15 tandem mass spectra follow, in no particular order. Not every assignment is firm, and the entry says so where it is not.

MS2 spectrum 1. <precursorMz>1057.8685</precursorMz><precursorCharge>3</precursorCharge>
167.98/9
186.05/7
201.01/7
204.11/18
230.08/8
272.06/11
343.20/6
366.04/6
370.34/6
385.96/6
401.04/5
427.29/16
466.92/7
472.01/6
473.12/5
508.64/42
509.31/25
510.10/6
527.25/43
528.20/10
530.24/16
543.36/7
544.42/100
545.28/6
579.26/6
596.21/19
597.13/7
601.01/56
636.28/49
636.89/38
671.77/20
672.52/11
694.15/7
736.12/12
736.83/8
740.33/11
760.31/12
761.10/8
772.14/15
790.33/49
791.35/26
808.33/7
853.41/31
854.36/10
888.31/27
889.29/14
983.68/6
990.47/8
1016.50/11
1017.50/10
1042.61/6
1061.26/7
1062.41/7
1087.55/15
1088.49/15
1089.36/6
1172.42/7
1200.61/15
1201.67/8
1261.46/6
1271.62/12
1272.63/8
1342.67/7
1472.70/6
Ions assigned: 427.29 is b6^2; 527.25 is y5; 528.20 is y5+i; 530.24 is b3; 544.42 is b8^2 or y10^2; 596.21 is y6-H3PO4; 597.13 is y6-H3PO4+i; 601.01 is b9^2; 636.28 is b10^2; 694.15 is y6; 740.33 is b5; 772.14 is b13^2; 790.33 is y8-H3PO4; 853.41 is b6; 854.36 is b6+i; 888.31 is y8; 889.29 is y8+i; 990.47 is y10-H3PO4; 1016.50 is b7; 1042.61 is b19^2; 1087.55 is b8; 1200.61 is b9; 1201.67 is b9+i; 1271.62 is b10; 1342.67 is b11
Candidates:
* (+229.16)-QATPLLYALAAEAEAAAQAAEPPS(+79.97)PPASR | 0.98
Protein's organism: Homo sapiens | Measured neutral mass: 3170.584 Da

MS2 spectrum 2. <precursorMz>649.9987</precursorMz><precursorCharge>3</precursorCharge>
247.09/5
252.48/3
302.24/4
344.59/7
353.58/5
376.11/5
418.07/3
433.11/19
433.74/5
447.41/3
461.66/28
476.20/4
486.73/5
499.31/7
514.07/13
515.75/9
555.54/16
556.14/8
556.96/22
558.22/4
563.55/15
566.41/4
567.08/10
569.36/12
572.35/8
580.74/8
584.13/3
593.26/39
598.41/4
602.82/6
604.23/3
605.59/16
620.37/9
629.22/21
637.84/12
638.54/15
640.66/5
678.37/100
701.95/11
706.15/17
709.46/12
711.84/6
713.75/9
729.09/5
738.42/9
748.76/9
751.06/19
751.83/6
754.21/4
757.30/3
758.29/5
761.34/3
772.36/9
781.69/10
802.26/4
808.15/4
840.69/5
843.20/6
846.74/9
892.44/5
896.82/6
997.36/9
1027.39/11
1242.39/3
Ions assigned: 353.58 is y4^2; 376.11 is y1; 433.11 is y2; 461.66 is y6^2; 514.07 is b6^2; 515.75 is b7-H3PO4^2; 566.41 is y8^2; 593.26 is y3; 629.22 is b9-H3PO4^2; 678.37 is b9^2; 706.15 is y4 or y10^2; 709.46 is b10-H3PO4^2; 758.29 is b10^2; 802.26 is y5-H2O; 1027.39 is b6; 1242.39 is b8
Candidates:
* (+229.16)-FC(+57.02)LS(+79.97)PLTNLC(+57.02)GK(+229.16) | 0.99
Protein's organism: Homo sapiens | Measured neutral mass: 1946.974 Da

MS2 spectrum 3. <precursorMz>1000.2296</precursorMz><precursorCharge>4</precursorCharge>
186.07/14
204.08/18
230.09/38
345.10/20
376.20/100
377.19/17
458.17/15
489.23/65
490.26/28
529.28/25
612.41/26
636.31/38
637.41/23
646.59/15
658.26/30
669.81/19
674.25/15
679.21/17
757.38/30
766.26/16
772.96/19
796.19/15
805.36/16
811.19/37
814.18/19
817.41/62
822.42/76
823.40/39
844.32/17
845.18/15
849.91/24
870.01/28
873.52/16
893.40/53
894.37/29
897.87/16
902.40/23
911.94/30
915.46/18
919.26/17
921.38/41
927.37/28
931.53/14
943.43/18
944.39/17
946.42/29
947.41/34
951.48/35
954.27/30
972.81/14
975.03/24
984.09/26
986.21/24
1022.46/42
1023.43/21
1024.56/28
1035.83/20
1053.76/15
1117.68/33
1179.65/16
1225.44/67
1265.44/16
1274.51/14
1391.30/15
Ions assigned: 345.10 is b1; 376.20 is y1; 377.19 is y1+i; 458.17 is b2; 489.23 is y2; 490.26 is y2+i; 529.28 is b3; 636.31 is y3; 658.26 is b4; 669.81 is b12^2; 757.38 is b5; 805.36 is y5-NH3; 822.42 is y5; 823.40 is y5+i; 849.91 is b23^3; 893.40 is y6; 894.37 is y6+i; 911.94 is b16^2 or b24^3; 943.43 is b7; 946.42 is b17-H3PO4^2; 1022.46 is y7; 1023.43 is y7+i; 1024.56 is b19-H3PO4^2; 1035.83 is b28^3; 1225.44 is b23-H3PO4^2; 1274.51 is b23^2
Candidates:
* (+229.16)-DLAEVGEGGGHSQARES(+79.97)GVGQTDWSGVEAGEFLK(+229.16) | 0.65
* (+229.16)-DLAEVGEGGGHS(+79.97)QARESGVGQTDWSGVEAGEFLK(+229.16) | 0.15
* (+229.16)-DLAEVGEGGGHSQARESGVGQTDWS(+79.97)GVEAGEFLK(+229.16) | 0.10
* (+229.16)-DLAEVGEGGGHSQARESGVGQT(+79.97)DWSGVEAGEFLK(+229.16) | 0.05
Localization is not certain.
Protein's organism: Homo sapiens | Measured neutral mass: 3996.889 Da

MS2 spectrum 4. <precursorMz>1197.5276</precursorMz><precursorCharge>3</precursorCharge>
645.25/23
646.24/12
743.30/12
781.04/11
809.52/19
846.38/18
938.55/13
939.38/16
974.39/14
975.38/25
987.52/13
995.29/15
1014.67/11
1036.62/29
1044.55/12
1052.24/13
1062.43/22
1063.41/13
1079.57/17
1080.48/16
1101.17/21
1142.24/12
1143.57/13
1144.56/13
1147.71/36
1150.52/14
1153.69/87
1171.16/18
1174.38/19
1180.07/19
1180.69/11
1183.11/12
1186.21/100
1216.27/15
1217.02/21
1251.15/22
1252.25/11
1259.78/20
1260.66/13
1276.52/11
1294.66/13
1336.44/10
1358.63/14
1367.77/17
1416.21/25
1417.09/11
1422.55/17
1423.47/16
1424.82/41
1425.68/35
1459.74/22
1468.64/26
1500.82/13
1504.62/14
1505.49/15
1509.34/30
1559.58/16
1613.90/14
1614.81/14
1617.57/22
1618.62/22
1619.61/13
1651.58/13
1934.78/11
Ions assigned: -
Candidates: unidentified
Measured neutral mass: 3589.561 Da

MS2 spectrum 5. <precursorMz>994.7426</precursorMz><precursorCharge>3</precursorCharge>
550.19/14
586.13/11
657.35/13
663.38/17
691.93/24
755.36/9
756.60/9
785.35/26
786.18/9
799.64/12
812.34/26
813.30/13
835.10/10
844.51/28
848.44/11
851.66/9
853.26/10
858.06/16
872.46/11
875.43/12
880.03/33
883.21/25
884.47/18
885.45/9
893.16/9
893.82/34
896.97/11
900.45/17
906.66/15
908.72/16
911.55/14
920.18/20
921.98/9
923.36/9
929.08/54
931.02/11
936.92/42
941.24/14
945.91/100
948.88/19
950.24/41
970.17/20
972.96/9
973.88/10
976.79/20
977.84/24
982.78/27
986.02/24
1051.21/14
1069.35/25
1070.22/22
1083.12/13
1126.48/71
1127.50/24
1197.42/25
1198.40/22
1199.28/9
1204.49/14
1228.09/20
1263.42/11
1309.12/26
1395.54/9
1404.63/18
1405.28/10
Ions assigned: 550.19 is y4; 657.35 is b4; 663.38 is y13^2; 691.93 is y14^2; 785.35 is b5; 786.18 is b5+i; 812.34 is y6; 813.30 is y6+i; 844.51 is b15-H3PO4^2; 880.03 is b16-H3PO4^2; 893.82 is b15^2; 900.45 is b6; 929.08 is b16^2; 936.92 is b18-H3PO4^2; 986.02 is b18^2; 1069.35 is y9; 1070.22 is y9+i; 1126.48 is y10; 1127.50 is y10+i; 1197.42 is y11; 1198.40 is y11+i; 1263.42 is y24^2; 1404.63 is b25^2
Candidates:
* (+229.16)-VQEAQDS(+79.97)DSDSEGGAAGGEADM(+15.99)DFLR | 0.40
* (+229.16)-VQEAQDSDSDS(+79.97)EGGAAGGEADM(+15.99)DFLR | 0.30
* (+229.16)-VQEAQDSDS(+79.97)DSEGGAAGGEADM(+15.99)DFLR | 0.25
Localization is not certain.
Protein's organism: Homo sapiens | Measured neutral mass: 2981.206 Da

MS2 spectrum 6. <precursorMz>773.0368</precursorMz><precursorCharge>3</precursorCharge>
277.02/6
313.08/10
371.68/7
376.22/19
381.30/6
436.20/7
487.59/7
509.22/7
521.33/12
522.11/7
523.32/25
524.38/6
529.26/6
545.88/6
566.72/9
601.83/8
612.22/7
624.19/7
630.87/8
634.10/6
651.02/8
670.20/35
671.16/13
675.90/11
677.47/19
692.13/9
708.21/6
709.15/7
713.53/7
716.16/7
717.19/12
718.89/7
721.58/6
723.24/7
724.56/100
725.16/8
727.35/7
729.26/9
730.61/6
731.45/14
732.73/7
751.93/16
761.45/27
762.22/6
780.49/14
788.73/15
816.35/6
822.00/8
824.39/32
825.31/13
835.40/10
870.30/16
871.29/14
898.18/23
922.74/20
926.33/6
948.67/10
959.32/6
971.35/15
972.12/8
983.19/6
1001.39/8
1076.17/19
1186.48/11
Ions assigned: 376.22 is y1; 509.22 is y6^2; 521.33 is b2; 523.32 is y2; 524.38 is y2+i; 566.72 is y7^2; 601.83 is b8-H3PO4^2; 630.87 is y8^2; 651.02 is b8^2; 670.20 is y3; 671.16 is y3+i; 724.56 is b9^2; 729.26 is y10-H3PO4^2; 788.73 is b10^2; 824.39 is b11^2; 870.30 is y5; 898.18 is b12^2; 922.74 is b13-H3PO4^2; 959.32 is b6-H3PO4; 971.35 is b13^2; 1186.48 is b7
Candidates:
* (+229.16)-YQLQS(+79.97)QENFEAFM(+15.99)K(+229.16) | 0.99
Protein's organism: Homo sapiens | Measured neutral mass: 2316.089 Da

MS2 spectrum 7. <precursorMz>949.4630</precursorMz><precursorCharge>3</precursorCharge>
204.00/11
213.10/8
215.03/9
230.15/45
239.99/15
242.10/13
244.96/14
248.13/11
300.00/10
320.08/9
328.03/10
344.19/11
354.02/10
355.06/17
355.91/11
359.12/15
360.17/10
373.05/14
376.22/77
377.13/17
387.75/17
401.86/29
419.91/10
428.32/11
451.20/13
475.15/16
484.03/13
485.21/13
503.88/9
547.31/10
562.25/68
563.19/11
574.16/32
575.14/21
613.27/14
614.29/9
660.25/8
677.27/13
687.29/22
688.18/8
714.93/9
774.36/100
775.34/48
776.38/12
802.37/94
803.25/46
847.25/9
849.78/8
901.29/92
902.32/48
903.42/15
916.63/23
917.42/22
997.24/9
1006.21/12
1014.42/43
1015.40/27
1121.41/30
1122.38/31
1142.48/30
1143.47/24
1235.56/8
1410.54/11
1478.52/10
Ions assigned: 344.19 is b4^2; 359.12 is b1; 376.22 is y1; 377.13 is y1+i; 387.75 is y5^2; 475.15 is y2; 503.88 is y7-H3PO4^2; 562.25 is y3; 563.19 is y3+i; 574.16 is b3; 660.25 is y4-NH3; 677.27 is y4; 687.29 is b4; 688.18 is b4+i; 774.36 is y5; 775.34 is y5+i; 802.37 is b5; 803.25 is b5+i; 901.29 is b6; 902.32 is b6+i; 1014.42 is b7; 1015.40 is b7+i; 1121.41 is y8-H3PO4; 1142.48 is b8; 1143.47 is b8+i
Candidates:
* (+229.16)-ESQIDVLQQDELDS(+79.97)YPDSVK(+229.16) | 0.98
Protein's organism: Homo sapiens | Measured neutral mass: 2845.367 Da

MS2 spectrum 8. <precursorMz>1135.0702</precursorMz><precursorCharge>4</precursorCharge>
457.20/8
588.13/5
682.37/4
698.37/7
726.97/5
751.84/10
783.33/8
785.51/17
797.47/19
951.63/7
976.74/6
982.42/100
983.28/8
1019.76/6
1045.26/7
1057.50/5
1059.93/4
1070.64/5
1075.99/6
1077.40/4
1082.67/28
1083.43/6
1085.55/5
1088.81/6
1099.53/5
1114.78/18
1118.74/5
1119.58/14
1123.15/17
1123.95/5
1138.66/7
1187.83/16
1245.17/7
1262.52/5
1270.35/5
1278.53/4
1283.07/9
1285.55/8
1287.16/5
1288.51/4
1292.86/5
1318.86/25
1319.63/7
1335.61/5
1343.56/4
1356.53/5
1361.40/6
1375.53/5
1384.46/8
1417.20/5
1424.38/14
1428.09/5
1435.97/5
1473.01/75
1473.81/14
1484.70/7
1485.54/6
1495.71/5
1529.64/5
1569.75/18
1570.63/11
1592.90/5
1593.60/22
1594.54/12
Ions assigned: 457.20 is y4; 588.13 is b3; 698.37 is y6; 785.51 is y14^2; 797.47 is b11^2; 982.42 is y27^3; 1082.67 is y20^2; 1123.15 is y21-H2O^2; 1138.66 is b18-H3PO4^2; 1187.83 is b18^2 or y22-H2O^2; 1270.35 is y23^2; 1288.51 is y11; 1318.86 is y24^2; 1343.56 is b22-H3PO4^2; 1424.38 is y26^2; 1428.09 is b23^2; 1435.97 is b24-H3PO4^2; 1473.01 is y27^2; 1495.71 is b11-H3PO4; 1569.75 is y14; 1570.63 is y14+i; 1593.60 is b11; 1594.54 is b11+i
Candidates:
* (+229.16)-RSDS(+79.97)M(+15.99)TFLGC(+57.02)IPPNPFEVPLAEAIPLADQPHLLQPNAR | 0.40
* (+229.16)-RSDSM(+15.99)T(+79.97)FLGC(+57.02)IPPNPFEVPLAEAIPLADQPHLLQPNAR | 0.35
* (+229.16)-RS(+79.97)DSM(+15.99)TFLGC(+57.02)IPPNPFEVPLAEAIPLADQPHLLQPNAR | 0.20
Localization is not certain.
Protein's organism: Homo sapiens | Measured neutral mass: 4536.252 Da

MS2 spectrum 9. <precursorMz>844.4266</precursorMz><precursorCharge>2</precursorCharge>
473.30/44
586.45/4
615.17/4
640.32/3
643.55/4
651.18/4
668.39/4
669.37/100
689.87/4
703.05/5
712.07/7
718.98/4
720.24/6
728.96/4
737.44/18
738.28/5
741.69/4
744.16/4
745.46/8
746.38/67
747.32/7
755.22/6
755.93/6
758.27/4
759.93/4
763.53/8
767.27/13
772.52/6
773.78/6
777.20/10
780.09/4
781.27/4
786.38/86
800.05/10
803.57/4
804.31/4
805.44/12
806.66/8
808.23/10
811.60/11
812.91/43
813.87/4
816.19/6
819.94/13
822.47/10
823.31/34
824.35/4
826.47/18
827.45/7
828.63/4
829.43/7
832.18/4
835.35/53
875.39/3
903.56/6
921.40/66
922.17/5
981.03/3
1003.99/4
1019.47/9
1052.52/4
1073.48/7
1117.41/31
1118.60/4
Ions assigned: 473.30 is y2 or b3; 586.45 is b4; 640.32 is y3; 669.37 is b5-H3PO4; 767.27 is b5; 823.31 is y6-H3PO4; 835.35 is prec-H2O^2; 921.40 is y6; 1117.41 is y8-H3PO4 or b9-H3PO4
Candidates:
* (+229.16)-VGSLT(+79.97)PPSS(+79.97)PK(+229.16) | 0.85
* (+229.16)-VGS(+79.97)LTPPSS(+79.97)PK(+229.16) | 0.15
Localization is not certain.
Protein's organism: Homo sapiens | Measured neutral mass: 1686.839 Da

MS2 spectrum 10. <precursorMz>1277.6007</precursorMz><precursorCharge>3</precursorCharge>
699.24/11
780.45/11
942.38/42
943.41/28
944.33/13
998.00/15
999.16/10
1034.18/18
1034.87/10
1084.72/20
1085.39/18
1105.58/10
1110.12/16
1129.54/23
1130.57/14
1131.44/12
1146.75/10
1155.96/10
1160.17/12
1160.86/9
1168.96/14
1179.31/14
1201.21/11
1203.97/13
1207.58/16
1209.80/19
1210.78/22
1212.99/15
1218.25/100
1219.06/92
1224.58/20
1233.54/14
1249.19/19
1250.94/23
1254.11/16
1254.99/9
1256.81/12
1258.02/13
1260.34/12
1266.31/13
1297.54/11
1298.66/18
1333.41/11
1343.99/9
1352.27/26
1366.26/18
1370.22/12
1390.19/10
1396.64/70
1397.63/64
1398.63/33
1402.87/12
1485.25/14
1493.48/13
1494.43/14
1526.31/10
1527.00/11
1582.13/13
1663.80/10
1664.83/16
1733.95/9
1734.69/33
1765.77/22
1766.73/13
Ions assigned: -
Candidates: none found
Measured neutral mass: 3829.780 Da

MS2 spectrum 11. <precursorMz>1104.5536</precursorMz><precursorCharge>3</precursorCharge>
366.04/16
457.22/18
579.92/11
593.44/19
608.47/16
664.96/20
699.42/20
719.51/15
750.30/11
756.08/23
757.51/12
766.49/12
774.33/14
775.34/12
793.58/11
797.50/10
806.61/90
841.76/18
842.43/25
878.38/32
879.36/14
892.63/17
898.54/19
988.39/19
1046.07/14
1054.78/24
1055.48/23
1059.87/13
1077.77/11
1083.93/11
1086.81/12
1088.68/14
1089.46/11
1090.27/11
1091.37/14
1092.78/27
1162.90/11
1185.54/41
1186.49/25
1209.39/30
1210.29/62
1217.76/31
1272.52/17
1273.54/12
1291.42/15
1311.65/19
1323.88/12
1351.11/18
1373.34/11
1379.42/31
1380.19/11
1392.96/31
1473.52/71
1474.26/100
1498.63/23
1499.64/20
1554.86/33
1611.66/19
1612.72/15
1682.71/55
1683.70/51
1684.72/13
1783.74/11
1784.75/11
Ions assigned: 457.22 is b3-H3PO4; 579.92 is b9^2; 593.44 is y11^2; 608.47 is b10^2; 664.96 is b11^2; 766.49 is b14-H3PO4^2; 793.58 is y15^2; 841.76 is y16^2; 878.38 is y8; 879.36 is y8+i; 892.63 is y17^2; 898.54 is b16-H2O^2; 988.39 is b7; 1055.48 is b19-NH3^2 or b19-H2O^2; 1077.77 is y21^2; 1162.90 is y23^2; 1185.54 is y11; 1186.49 is y11+i; 1217.76 is b22^2; 1272.52 is y12; 1273.54 is y12+i; 1311.65 is b11-NH3; 1323.88 is b24^2; 1373.34 is b25^2; 1379.42 is y27^2; 1498.63 is y14; 1499.64 is y14+i; 1611.66 is b14-H2O; 1682.71 is y16; 1683.70 is y16+i; 1783.74 is y17; 1784.75 is y17+i
Candidates:
* (+229.16)-ASS(+79.97)PHQAGLGLSLTPSPESPPLPDVSAFSR | 0.80
* (+229.16)-AS(+79.97)SPHQAGLGLSLTPSPESPPLPDVSAFSR | 0.20
Localization is not certain.
Protein's organism: Homo sapiens | Measured neutral mass: 3310.639 Da

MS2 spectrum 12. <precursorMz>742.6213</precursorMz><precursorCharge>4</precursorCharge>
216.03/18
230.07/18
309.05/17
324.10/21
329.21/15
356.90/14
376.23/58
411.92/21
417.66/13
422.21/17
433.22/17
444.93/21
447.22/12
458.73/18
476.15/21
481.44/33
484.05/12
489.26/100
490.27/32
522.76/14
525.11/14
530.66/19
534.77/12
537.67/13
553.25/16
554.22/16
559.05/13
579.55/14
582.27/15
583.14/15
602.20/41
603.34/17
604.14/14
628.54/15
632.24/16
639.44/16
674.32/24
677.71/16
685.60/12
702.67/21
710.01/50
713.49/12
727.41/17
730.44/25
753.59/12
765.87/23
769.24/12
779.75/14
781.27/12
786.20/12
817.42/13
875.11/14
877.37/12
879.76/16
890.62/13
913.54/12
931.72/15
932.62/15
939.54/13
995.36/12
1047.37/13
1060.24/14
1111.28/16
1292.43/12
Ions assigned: -
Candidates: no confident match
Measured neutral mass: 2966.456 Da

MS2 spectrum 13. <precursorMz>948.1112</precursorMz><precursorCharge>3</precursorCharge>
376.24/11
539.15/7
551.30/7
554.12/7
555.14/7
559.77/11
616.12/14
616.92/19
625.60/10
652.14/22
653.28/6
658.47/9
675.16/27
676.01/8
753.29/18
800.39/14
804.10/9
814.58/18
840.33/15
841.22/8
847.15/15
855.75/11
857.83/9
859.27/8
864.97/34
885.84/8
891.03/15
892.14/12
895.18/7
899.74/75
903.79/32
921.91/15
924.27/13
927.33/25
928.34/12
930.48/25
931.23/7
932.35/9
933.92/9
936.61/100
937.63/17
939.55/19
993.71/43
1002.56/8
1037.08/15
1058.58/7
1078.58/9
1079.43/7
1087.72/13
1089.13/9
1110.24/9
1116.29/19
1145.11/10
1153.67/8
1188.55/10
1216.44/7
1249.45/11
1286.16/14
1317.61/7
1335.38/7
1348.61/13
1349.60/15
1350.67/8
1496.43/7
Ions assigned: -
Candidates: unassigned
Measured neutral mass: 2841.312 Da

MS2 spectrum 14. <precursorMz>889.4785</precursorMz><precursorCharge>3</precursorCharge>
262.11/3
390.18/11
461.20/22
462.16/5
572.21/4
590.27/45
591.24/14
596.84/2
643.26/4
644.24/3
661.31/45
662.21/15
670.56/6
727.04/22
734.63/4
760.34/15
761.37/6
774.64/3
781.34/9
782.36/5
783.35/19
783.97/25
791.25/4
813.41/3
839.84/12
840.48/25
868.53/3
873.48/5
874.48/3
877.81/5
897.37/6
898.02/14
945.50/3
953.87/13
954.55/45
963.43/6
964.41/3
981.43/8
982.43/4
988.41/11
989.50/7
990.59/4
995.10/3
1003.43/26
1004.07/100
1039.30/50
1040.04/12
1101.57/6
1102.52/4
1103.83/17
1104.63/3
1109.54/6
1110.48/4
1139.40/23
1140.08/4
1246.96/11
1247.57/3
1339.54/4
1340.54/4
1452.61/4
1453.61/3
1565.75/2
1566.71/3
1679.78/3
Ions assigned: 262.11 is y2; 390.18 is y3; 461.20 is y4; 462.16 is y4+i; 572.21 is y5-H2O; 590.27 is y5; 591.24 is y5+i; 643.26 is y6-H2O; 661.31 is y6; 662.21 is y6+i; 727.04 is b11^2; 734.63 is b12-H3PO4^2; 760.34 is y7; 761.37 is y7+i; 781.34 is b5; 782.36 is b5+i; 783.35 is b12^2; 839.84 is b13^2; 868.53 is b6; 873.48 is y8; 874.48 is y8+i; 897.37 is b14^2; 953.87 is b15^2; 963.43 is b7-H2O; 964.41 is b7-H2O+i; 981.43 is b7; 982.43 is b7+i; 988.41 is y9; 989.50 is y9+i; 1003.43 is b16^2; 1039.30 is b17^2; 1101.57 is y10; 1102.52 is y10+i; 1103.83 is b18^2; 1109.54 is b8; 1110.48 is b8+i; 1139.40 is b19^2; 1140.08 is y20^2; 1246.96 is b21^2; 1339.54 is b10; 1340.54 is b10+i; 1452.61 is b11; 1453.61 is b11+i; 1565.75 is b12; 1566.71 is b12+i
Candidates:
* (+229.16)-SAS(+79.97)LLSLQTELLLDLVAEAQSR | 0.70
* (+229.16)-SASLLS(+79.97)LQTELLLDLVAEAQSR | 0.15
* (+229.16)-S(+79.97)ASLLSLQTELLLDLVAEAQSR | 0.15
Localization is not certain.
Protein's organism: Homo sapiens | Measured neutral mass: 2665.414 Da

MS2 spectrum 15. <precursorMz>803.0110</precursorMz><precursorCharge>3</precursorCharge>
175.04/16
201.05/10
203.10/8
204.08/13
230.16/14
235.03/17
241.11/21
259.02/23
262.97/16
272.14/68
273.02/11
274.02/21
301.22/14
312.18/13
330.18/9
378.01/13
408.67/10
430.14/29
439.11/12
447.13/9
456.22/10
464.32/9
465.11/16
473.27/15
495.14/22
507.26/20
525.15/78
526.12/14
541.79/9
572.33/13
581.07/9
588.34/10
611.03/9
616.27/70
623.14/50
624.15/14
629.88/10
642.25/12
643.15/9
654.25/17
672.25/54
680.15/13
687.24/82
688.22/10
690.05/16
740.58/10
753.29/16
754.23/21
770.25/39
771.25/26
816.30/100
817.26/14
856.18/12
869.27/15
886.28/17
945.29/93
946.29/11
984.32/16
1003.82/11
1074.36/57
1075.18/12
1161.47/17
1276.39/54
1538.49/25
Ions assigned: 175.04 is y1; 272.14 is y2; 301.22 is b1; 312.18 is y5^2; 430.14 is b2; 439.11 is y3; 473.27 is b7^2; 525.15 is y5-H3PO4; 526.12 is y4; 572.33 is b9-H2O^2; 581.07 is b9^2; 616.27 is b4; 623.14 is y5; 624.15 is y5+i; 629.88 is b10-H2O^2; 672.25 is y6-H3PO4; 687.24 is b5; 688.22 is b5+i; 753.29 is y6-NH3; 816.30 is b6; 817.26 is b6+i; 869.27 is y7; 886.28 is y8-H3PO4; 945.29 is b7; 946.29 is b7+i; 984.32 is y8; 1074.36 is b8; 1075.18 is b8+i; 1161.47 is b9; 1276.39 is b10; 1538.49 is b12
Candidates:
* (+229.16)-AEGEAEEESDFDVFPSS(+79.97)PR | 0.95
* (+229.16)-AEGEAEEESDFDVFPS(+79.97)SPR | 0.05
Localization is not certain.
Protein's organism: Homo sapiens | Measured neutral mass: 2406.011 Da

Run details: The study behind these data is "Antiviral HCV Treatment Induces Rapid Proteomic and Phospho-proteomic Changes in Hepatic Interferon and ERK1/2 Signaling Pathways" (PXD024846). The material is from Homo sapiens. Acquisition was done on Orbitrap Fusion. Expect fragment mass errors of up to 0.5 m/z.